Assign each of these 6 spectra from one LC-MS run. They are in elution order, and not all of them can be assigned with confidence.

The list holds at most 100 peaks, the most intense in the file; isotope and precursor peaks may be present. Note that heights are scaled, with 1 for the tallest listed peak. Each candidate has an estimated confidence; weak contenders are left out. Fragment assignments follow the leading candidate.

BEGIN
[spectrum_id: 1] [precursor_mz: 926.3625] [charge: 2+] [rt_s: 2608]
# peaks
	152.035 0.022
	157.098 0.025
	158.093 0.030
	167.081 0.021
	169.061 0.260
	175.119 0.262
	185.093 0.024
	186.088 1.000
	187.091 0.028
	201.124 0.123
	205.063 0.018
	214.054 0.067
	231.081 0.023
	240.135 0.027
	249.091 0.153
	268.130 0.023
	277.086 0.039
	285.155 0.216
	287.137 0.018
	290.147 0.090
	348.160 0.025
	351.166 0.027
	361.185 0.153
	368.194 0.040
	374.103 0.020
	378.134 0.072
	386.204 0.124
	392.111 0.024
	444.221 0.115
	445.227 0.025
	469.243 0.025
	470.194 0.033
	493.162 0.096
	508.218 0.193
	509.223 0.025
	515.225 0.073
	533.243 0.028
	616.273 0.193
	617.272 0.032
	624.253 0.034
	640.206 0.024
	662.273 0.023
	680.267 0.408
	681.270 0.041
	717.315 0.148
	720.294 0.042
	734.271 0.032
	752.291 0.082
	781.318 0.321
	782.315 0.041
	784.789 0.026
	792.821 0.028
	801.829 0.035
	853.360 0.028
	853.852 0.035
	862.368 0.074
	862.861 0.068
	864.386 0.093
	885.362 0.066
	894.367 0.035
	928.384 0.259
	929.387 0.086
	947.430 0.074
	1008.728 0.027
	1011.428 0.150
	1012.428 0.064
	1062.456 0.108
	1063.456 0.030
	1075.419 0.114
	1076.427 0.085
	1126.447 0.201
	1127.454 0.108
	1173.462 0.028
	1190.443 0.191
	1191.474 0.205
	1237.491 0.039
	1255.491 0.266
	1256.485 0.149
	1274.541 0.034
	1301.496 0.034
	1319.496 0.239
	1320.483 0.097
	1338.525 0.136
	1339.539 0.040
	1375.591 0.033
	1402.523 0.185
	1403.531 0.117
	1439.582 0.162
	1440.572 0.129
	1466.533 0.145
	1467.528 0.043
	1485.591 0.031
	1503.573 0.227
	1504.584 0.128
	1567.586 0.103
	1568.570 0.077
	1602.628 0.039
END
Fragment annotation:
175.119,y1 +R
290.147,y2 +D
361.185,y3 +A
1075.419,y9
1190.443,y10 +D
1319.496,y11 +E
1466.533,y12 +M(+15.99)
1567.586,y13 +T
186.088,b2 +GQ
285.155,b3 +V
386.204,b4 +T
533.243,b5 +M(+15.99)
662.273,b6 +E
894.367,y8-H2O
1301.496,y11-H2O
1402.523,y12-CH4SO
1503.573,y13-CH4SO
169.061,b2-NH3
268.130,b3-NH3
368.194,b4-H2O
469.243,b5-CH4SO
515.225,b5-H2O
158.093,a2
348.160,int. VTM(+15.99)
374.103,int. M(+15.99)ED-H2O
378.134,int. TM(+15.99)E
392.111,int. M(+15.99)ED
493.162,int. TM(+15.99)ED
187.091,b2 13C
1076.427,y9 13C
1403.531,y12-CH4SO 13C
1467.528,y12 13C
1504.584,y13-CH4SO 13C
Ranked matches:
1) GQVTM(+15.99)EDM(+31.99)FTGDMADR	0.75
2) GQVTM(+15.99)EDMFTGDM(+31.99)ADR	0.10

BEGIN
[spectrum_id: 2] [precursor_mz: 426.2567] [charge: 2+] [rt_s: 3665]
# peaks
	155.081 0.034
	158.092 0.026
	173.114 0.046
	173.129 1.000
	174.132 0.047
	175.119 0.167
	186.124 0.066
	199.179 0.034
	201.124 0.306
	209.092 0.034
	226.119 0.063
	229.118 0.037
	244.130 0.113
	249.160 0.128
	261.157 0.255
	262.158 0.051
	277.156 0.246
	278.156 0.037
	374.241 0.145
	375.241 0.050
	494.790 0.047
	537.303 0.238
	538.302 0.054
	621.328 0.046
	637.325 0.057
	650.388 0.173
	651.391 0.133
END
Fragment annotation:
261.157,y2 +NK
374.241,y3 +L
537.303,y4 +Y
650.388,y5 +I
201.124,b2 +SL
244.130,y2-NH3
173.129,a2
249.160,int. IY-CO
277.156,int. IY
174.132,a2 13C
262.158,y2 13C
375.241,y3 13C
538.302,y4 13C
651.391,y5 13C
Ranked matches:
1) SLIYLNK as its M+1 isotope	0.95

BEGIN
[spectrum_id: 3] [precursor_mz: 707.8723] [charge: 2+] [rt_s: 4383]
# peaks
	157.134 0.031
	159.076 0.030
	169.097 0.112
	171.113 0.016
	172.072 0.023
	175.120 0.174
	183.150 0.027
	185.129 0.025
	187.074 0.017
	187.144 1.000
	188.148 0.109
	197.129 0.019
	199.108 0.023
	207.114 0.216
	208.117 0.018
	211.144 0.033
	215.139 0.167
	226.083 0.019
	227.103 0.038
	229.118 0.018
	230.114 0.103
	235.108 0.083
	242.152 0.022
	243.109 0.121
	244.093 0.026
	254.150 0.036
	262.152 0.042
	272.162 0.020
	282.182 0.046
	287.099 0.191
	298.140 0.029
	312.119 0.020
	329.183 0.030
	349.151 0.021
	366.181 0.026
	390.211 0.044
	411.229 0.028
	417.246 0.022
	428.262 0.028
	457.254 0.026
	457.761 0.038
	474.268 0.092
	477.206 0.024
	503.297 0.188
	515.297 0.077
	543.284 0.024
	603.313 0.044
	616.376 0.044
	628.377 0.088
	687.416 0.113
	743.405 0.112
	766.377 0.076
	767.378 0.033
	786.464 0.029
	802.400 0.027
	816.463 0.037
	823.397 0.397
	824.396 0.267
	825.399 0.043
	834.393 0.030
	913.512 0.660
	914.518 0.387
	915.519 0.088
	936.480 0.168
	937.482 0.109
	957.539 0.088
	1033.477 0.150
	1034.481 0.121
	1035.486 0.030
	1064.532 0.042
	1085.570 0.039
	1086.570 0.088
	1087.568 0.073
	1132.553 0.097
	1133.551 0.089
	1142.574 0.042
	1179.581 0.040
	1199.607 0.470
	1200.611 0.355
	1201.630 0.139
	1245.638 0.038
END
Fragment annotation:
175.120,y1 +R
262.152,y2 +S
390.211,y3 +Q
503.297,y4 +L
616.376,y5 +I
687.416,y6 +A
816.463,y7 +E
913.512,y8 +P
457.254,y8++
1085.570,y10 +GD
543.284,y10++
1142.574,y11 +G
1199.607,y12 +G
215.139,b2 +TI
272.162,b3 +G
329.183,b4 +G
197.129,b2-H2O
254.150,b3-H2O
187.144,a2
157.134,int. AI-CO
171.113,int. IG
172.072,int. GGG
185.129,int. AI
199.108,int. PE-CO
227.103,int. PE
242.152,int. LQ
287.099,int. GGGD
298.140,int. PEA
188.148,a2 13C
914.518,y8 13C
915.519,y8 13C2
1086.570,y10 13C
1087.568,y10 13C2
1200.611,y12 13C
Ranked matches:
1) TIGGGDPEAILQSR as its M+1 isotope	0.99

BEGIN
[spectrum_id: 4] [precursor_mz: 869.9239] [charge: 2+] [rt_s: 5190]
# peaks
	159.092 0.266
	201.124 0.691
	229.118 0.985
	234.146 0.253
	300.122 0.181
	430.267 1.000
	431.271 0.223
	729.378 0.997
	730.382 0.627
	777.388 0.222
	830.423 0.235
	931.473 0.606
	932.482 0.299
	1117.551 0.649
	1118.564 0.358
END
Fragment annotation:
234.146,y2 +SK
430.267,y4 +PV
729.378,y7 +PSD
830.423,y8 +T
931.473,y9 +T
1117.551,y10 +W
229.118,b2 +VE
201.124,a2
159.092,Imm-W
431.271,y4 13C
730.382,y7 13C
932.482,y9 13C
Ranked matches:
1) VEYDLWTTPSDPVSK as its M+2 isotope	0.99

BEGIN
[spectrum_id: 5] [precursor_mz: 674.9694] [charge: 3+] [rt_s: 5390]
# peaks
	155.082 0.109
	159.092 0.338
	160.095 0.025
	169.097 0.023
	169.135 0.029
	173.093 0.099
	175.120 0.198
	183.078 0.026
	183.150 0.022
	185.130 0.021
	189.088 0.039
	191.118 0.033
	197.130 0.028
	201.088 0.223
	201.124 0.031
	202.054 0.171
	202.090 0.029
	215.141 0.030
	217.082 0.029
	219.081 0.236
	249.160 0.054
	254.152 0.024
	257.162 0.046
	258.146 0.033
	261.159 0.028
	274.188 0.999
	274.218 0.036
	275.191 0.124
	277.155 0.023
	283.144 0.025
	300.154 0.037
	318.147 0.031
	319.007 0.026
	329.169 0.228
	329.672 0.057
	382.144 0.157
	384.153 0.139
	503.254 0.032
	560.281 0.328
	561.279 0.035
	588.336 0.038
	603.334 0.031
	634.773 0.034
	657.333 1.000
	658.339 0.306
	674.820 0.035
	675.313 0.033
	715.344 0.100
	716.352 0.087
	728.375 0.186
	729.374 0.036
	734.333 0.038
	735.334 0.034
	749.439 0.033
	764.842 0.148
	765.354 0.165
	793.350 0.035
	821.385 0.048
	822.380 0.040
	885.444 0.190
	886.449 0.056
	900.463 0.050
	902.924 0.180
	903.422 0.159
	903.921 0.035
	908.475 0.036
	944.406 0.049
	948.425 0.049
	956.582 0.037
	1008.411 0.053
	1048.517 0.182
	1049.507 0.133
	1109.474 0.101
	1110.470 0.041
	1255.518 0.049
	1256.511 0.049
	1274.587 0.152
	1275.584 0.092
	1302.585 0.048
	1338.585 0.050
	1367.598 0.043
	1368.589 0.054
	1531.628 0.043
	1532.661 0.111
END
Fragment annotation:
175.120,y1 +R
274.188,y2 +V
503.254,y5 +GGD
560.281,y6 +G
657.333,y7 +P
329.169,y7++
728.375,y8 +A
764.842,y15++
821.385,y16++ +I
902.924,y17++ +Y
219.081,b2 +AM(+15.99)
382.144,b3 +Y
1008.411,b9
1109.474,b10 +T
257.162,y2-NH3
155.082,b2-CH4SO
318.147,b3-CH4SO
1302.585,b12-CH4SO
169.097,int. AP
249.160,int. YI-CO
277.155,int. YI
384.153,int. PGGGD
159.092,Imm-W
160.095,Imm-W 13C
275.191,y2 13C
329.672,y7++ 13C
561.279,y6 13C
658.339,y7 13C
729.374,y8 13C
903.422,y17++ 13C
903.921,y17++ 13C2
1110.470,b10 13C
Ranked matches:
1) AM(+15.99)YIGGVYDTWAPGGGDVR, carrying a sodium ion in place of a proton (+21.982 Da) at an undetermined site	0.45
2) AM(+15.99)YLGGVYDTWAPGGGDVR and a sodium ion in place of a proton (+21.982 Da), position not fixed by the fragments	0.45

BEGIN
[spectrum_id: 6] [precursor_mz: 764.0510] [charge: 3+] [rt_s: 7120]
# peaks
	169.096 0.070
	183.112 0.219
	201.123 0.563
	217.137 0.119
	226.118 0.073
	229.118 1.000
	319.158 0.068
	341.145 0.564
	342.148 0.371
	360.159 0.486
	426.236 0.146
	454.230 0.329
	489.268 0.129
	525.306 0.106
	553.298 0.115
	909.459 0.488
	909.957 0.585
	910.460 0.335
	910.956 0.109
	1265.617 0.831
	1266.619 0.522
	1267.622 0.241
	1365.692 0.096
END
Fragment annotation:
341.145,y3 +GD(+21.98)K
454.230,y4 +L
1265.617,y12
909.459,y18++
229.118,b2 +EV
360.159,b3 +M
201.123,a2
169.096,int. PA
226.118,int. PAG
553.298,int. PAGDIV
909.957,y18++ 13C
910.460,y18++ 13C2
910.956,y18++ 13C3
1266.619,y12 13C
1267.622,y12 13C2
Ranked matches:
1) EVMIPAGDIVPGDVC(+57.02)LLGLGDK, carrying a sodium ion in place of a proton (+21.982 Da) at an undetermined site	0.40

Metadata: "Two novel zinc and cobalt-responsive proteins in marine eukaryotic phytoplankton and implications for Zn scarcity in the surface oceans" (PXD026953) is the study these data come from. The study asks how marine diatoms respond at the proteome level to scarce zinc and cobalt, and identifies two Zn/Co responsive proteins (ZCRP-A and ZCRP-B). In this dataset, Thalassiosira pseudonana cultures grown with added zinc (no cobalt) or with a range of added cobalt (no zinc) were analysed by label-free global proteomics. Recorded for this sample: organism: Thalassiosira pseudonana; strain: CCMP1335; material: whole cells; treatment: cobalt added (no zinc); time: log phase; medium: EDTA-buffered trace metal seawater medium. The proteins had been digested by trypsin. Acquisition instrument: Q Exactive.